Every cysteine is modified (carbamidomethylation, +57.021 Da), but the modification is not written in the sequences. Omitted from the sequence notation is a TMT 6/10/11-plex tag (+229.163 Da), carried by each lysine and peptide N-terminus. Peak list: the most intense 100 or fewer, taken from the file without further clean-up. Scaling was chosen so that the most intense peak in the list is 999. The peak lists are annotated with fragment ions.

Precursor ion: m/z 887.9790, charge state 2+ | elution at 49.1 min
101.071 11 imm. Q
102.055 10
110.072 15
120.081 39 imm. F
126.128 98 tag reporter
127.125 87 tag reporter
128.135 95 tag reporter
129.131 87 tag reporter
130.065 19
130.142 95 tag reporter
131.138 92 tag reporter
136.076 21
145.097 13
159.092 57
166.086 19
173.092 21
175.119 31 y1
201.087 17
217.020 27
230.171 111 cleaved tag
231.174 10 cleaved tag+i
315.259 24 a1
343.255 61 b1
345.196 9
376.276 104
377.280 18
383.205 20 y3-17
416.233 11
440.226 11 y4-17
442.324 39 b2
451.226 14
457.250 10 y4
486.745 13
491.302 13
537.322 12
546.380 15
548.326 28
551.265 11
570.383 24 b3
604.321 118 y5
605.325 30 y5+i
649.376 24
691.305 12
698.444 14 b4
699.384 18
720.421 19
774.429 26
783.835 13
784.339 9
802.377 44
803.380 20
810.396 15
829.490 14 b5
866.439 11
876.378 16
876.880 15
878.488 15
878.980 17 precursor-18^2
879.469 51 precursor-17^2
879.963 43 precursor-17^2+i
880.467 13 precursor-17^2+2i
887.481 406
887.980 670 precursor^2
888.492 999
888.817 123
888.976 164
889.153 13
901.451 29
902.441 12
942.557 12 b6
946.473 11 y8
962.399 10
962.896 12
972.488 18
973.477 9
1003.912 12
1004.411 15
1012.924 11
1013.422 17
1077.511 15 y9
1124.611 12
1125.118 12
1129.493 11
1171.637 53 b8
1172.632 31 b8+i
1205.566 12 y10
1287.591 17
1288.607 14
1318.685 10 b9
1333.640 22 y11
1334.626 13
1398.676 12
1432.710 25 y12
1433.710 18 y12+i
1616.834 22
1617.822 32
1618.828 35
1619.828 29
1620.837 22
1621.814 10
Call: LVQQMLNDFGPQR (confident, 99%)
Modified residues: only the fixed ones; Formula: C75[13C]4H128N21[15N]O22S; Intensity explained: 43%; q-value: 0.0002; Residues the ladder does not order: N7-D8, G10-Q12

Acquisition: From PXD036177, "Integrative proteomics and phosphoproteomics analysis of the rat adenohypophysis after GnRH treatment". Source organism: Rattus norvegicus. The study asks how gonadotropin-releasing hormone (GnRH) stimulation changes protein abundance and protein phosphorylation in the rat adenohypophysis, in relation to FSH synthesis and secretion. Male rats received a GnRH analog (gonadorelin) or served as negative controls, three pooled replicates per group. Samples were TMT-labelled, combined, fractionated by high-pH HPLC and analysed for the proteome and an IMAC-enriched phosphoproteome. Sample conditions: material: adenohypophysis; multiplexed conditions: negative control and GnRH (gonadorelin) treated. The peptides come from proteins digested with trypsin. How were the spectra acquired? On Q Exactive HF, using HCD.